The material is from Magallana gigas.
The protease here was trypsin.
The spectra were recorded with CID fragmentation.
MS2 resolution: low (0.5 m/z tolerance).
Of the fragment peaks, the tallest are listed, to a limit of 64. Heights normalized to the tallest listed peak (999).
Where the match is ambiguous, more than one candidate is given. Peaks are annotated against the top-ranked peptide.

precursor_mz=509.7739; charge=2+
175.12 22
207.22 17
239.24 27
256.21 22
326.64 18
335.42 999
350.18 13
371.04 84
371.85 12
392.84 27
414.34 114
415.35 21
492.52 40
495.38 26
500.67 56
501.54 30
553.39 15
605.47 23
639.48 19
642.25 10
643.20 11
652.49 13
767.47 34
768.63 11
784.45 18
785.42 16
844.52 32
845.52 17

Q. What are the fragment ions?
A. 175.12 y1, 207.22 a2, 335.42 y6++, 350.18 b3, 392.84 y7++, 414.34 y4, 415.35 y4 M+1, 605.47 b5, 767.47 y7-NH3, 768.63 y7-NH3 M+1, 844.52 b8, 845.52 b8 M+1

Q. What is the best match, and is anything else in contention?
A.
#1 AYDVRPAAR (very likely)